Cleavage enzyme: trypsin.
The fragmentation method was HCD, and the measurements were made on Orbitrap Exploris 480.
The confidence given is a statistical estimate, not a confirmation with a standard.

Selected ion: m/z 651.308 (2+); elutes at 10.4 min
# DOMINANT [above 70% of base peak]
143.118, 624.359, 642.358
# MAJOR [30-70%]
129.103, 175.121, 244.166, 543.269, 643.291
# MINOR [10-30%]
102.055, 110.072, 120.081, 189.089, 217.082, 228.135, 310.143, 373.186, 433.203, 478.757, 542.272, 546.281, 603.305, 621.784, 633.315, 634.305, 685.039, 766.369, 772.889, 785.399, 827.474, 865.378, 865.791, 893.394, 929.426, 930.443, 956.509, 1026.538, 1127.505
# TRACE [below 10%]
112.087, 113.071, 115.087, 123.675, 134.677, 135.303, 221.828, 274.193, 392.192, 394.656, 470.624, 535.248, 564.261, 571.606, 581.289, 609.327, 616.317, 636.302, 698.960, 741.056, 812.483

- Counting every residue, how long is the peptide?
  The peptide is 10 residues long.

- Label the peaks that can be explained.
  y1	175.12
y4	546.28
y5	603.31
y6	766.37
y7	929.43
y8^2+	543.27
b2	217.08
b3	373.19
b7	893.39
b9	1127.51
b9^2+	564.26
y3-NH3	392.19
a2	189.09
imm. E	102.06
imm. H	110.07
imm. R-NH3	112.09
imm. F	120.08

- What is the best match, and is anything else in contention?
  * SERYYGHFSR (prob. 99%)

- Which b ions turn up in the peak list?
  b2, b3, b7 and b9.

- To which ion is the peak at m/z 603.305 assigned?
  At m/z 603.305: y5, corresponding to the last 5 residues (GHFSR), charge 1+.